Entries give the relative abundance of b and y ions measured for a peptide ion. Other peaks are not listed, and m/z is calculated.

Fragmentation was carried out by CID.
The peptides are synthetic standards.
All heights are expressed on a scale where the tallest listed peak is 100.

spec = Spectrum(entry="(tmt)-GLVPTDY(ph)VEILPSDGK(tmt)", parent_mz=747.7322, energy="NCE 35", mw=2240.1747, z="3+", ions=[
    (1509.780,5,"b11"),
    (1396.696,4,"b10"),
    (1283.612,14,"b9"),
    (1154.570,4,"b8"),
    (1087.620,1,"y8"),
    (1055.501,6,"b7"),
    (958.577,2,"y7"),
    (921.460,2,"y14++"),
    (871.926,2,"y13++"),
    (845.493,10,"y6"),
    (823.400,3,"y12++"),
    (812.472,3,"b6"),
    (772.876,2,"y11++"),
    (732.409,100,"y5"),
    (715.362,32,"y10++"),
    (697.445,7,"b5"),
    (635.356,11,"y4"),
    (596.397,4,"b4"),
    (548.324,9,"y3"),
    (544.313,6,"y8++"),
    (499.344,18,"b3"),
    (479.792,1,"y7++"),
    (433.297,8,"y2"),
    (423.250,5,"y6++"),
    (400.276,3,"b2"),
    (376.276,28,"y1"),
    (366.708,19,"y5++"),
    (287.192,1,"b1")
])

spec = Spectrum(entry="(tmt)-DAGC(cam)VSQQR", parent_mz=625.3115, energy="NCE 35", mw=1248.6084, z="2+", ions=[
    (1075.504,43,"b8"),
    (947.445,34,"b7"),
    (905.426,100,"y8"),
    (834.389,43,"y7"),
    (819.387,42,"b6"),
    (777.367,5,"y6"),
    (732.355,71,"b5"),
    (633.286,41,"b4"),
    (518.268,29,"y4"),
    (473.256,19,"b3"),
    (453.217,6,"y8++"),
    (431.236,5,"y3"),
    (416.234,19,"b2"),
    (389.187,2,"y6++"),
    (345.197,79,"b1"),
    (309.172,2,"y5++"),
    (303.178,3,"y2"),
    (175.119,2,"y1")
])

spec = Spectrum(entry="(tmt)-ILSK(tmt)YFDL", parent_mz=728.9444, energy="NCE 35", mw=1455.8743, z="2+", ions=[
    (1210.760,4,"b6"),
    (1114.635,14,"y7"),
    (1001.551,11,"y6"),
    (914.518,2,"y5"),
    (663.397,100,"b7++"),
    (605.884,10,"b6++"),
    (543.370,2,"b3"),
    (532.349,10,"b5++"),
    (457.763,2,"y5++"),
    (456.338,11,"b2"),
    (450.818,6,"b4++"),
    (343.254,13,"b1")
])

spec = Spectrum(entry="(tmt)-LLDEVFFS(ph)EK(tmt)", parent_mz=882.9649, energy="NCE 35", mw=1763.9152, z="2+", ions=[
    (1422.676,5,"y9"),
    (1389.654,6,"b9"),
    (1309.591,8,"y8"),
    (1260.611,1,"b8"),
    (1194.565,11,"y7"),
    (1093.613,21,"b7"),
    (1065.522,8,"y6"),
    (966.453,10,"y5"),
    (946.545,22,"b6"),
    (819.385,27,"y4"),
    (799.476,41,"b5"),
    (711.841,4,"y9++"),
    (700.408,35,"b4"),
    (672.317,15,"y3"),
    (655.299,21,"y8++"),
    (571.365,100,"b3"),
    (533.265,2,"y6++"),
    (505.318,27,"y2"),
    (483.730,1,"y5++"),
    (456.338,17,"b2"),
    (376.276,37,"y1"),
    (343.254,17,"b1")
])

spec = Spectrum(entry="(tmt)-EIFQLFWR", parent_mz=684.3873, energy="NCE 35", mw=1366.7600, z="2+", ions=[
    (1193.656,22,"b7"),
    (1009.562,80,"y7"),
    (1007.576,100,"b6"),
    (896.478,51,"y6"),
    (860.508,87,"b5"),
    (749.409,22,"y5"),
    (747.424,65,"b4"),
    (621.351,20,"y4"),
    (619.365,53,"b3"),
    (508.267,15,"y3"),
    (505.285,2,"y7++"),
    (472.297,41,"b2"),
    (361.198,11,"y2"),
    (359.213,59,"b1")
])

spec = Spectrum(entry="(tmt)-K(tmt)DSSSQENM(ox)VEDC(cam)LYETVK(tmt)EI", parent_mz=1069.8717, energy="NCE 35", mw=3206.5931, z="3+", ions=[
    (1824.869,1,"b12"),
    (1726.877,5,"y12"),
    (1709.842,1,"b11"),
    (1627.809,18,"y11"),
    (1580.799,2,"b10"),
    (1498.766,21,"y10"),
    (1481.731,4,"b9"),
    (1383.739,31,"y9"),
    (1334.695,8,"b8"),
    (1295.606,8,"b18++"),
    (1253.580,2,"y19++"),
    (1246.072,7,"b17++"),
    (1223.708,18,"y8"),
    (1220.652,9,"b7"),
    (1195.548,29,"b16++"),
    (1131.027,32,"b15++"),
    (1123.032,4,"y16++"),
    (1110.624,51,"y7"),
    (1091.610,6,"b6"),
    (1049.495,100,"b14++"),
    (994.481,5,"y14++"),
    (992.953,31,"b13++"),
    (963.551,7,"b5"),
    (947.561,60,"y6"),
    (937.460,2,"y13++"),
    (912.938,68,"b12++"),
    (876.519,4,"b4"),
    (863.942,3,"y12++"),
    (855.424,31,"b11++"),
    (818.518,35,"y5"),
    (814.408,3,"y11++"),
    (790.903,23,"b10++"),
    (789.487,3,"b3"),
    (741.369,32,"b9++"),
    (717.471,17,"y4"),
    (702.455,16,"b2"),
    (667.851,31,"b8++"),
    (618.402,27,"y3"),
    (612.358,2,"y8++"),
    (610.830,16,"b7++"),
    (587.428,4,"b1"),
    (546.308,5,"b6++"),
    (482.279,1,"b5++"),
    (438.763,1,"b4++"),
    (351.731,10,"b2++")
])

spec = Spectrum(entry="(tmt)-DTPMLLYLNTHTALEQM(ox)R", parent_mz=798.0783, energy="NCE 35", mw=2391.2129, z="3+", ions=[
    (1391.744,14,"b10"),
    (1290.697,14,"b9"),
    (1216.574,14,"y10"),
    (1176.654,29,"b8"),
    (1109.558,21,"b17++"),
    (1102.531,14,"y9"),
    (1063.570,29,"b7"),
    (1036.040,7,"b16++"),
    (1024.519,14,"y17++"),
    (1001.483,21,"y8"),
    (972.011,21,"b15++"),
    (907.490,36,"b14++"),
    (900.506,57,"b6"),
    (864.424,43,"y7"),
    (850.948,14,"b13++"),
    (815.429,36,"b12++"),
    (787.422,57,"b5"),
    (764.905,100,"b11++"),
    (763.377,50,"y6"),
    (746.864,14,"y12++"),
    (692.340,21,"y5"),
    (674.338,29,"b4"),
    (665.333,14,"y11++"),
    (579.255,21,"y4"),
    (551.769,7,"y9++"),
    (543.298,7,"b3"),
    (501.245,7,"y8++"),
    (446.245,7,"b2"),
    (345.197,7,"b1")
])

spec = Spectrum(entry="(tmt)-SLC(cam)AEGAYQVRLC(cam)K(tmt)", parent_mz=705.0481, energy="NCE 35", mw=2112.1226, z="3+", ions=[
    (1323.740,2,"y9"),
    (1308.646,5,"b10"),
    (1209.577,7,"b9"),
    (1195.682,2,"y7"),
    (1081.519,10,"b8"),
    (1032.619,3,"y6"),
    (918.455,24,"b7"),
    (904.560,17,"y5"),
    (898.971,44,"y13++"),
    (869.434,12,"b13++"),
    (847.418,15,"b6"),
    (842.429,46,"y12++"),
    (805.492,3,"y4"),
    (790.397,31,"b5"),
    (789.419,8,"b12++"),
    (762.414,32,"y11++"),
    (732.877,12,"b11++"),
    (726.895,14,"y10++"),
    (662.374,100,"y9++"),
    (661.354,24,"b4"),
    (649.390,37,"y3"),
    (633.863,8,"y8++"),
    (598.345,10,"y7++"),
    (590.317,15,"b3"),
    (536.306,25,"y2"),
    (516.813,2,"y6++"),
    (452.784,7,"y5++"),
    (430.286,12,"b2"),
    (403.249,2,"y4++"),
    (376.276,25,"y1"),
    (325.199,2,"y3++"),
    (317.202,17,"b1")
])

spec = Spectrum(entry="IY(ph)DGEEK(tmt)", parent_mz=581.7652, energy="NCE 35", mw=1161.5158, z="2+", ions=[
    (1049.439,3,"y6"),
    (806.409,83,"y5"),
    (787.255,14,"b6"),
    (691.382,44,"y4"),
    (658.212,28,"b5"),
    (634.361,14,"y3"),
    (529.169,30,"b4"),
    (525.223,21,"y6++"),
    (505.318,88,"y2"),
    (472.148,51,"b3"),
    (403.708,4,"y5++"),
    (376.276,80,"y1"),
    (357.121,100,"b2"),
    (346.195,2,"y4++")
])

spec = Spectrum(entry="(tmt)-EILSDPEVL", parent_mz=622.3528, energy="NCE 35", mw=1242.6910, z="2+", ions=[
    (1013.535,100,"b7"),
    (787.440,75,"b5"),
    (672.413,12,"b4"),
    (585.381,25,"b3"),
    (572.293,25,"y5"),
    (472.297,12,"b2"),
    (457.266,50,"y4")
])

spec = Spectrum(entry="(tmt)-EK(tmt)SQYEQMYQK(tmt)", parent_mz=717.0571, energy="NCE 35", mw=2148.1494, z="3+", ions=[
    (1482.766,1,"b8"),
    (1433.693,2,"y9"),
    (1351.726,2,"b7"),
    (1223.667,6,"b6"),
    (1218.603,6,"y7"),
    (1094.625,3,"b5"),
    (1055.539,9,"y6"),
    (931.561,5,"b4"),
    (926.497,15,"y5"),
    (895.979,18,"y10++"),
    (887.448,29,"b10++"),
    (823.418,28,"b9++"),
    (803.503,3,"b3"),
    (798.438,24,"y4"),
    (741.887,51,"b8++"),
    (676.367,100,"b7++"),
    (673.834,19,"y8++"),
    (667.398,56,"y3"),
    (612.337,52,"b6++"),
    (609.805,5,"y7++"),
    (547.816,21,"b5++"),
    (528.273,1,"y6++"),
    (504.334,29,"y2"),
    (466.284,23,"b4++"),
    (402.255,3,"b3++"),
    (399.723,2,"y4++"),
    (376.276,32,"y1"),
    (359.213,5,"b1"),
    (358.739,5,"b2++")
])

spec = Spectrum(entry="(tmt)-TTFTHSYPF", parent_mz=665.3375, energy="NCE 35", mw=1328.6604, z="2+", ions=[
    (1067.536,100,"b7"),
    (904.473,23,"b6"),
    (817.441,17,"b5"),
    (751.341,1,"y6"),
    (680.382,9,"b4"),
    (650.293,4,"y5"),
    (582.798,26,"b8++"),
    (579.334,4,"b3"),
    (534.272,49,"b7++"),
    (513.234,1,"y4"),
    (500.232,3,"y8++"),
    (452.740,47,"b6++"),
    (426.202,14,"y3"),
    (409.224,14,"b5++"),
    (331.218,1,"b1"),
    (263.139,64,"y2")
])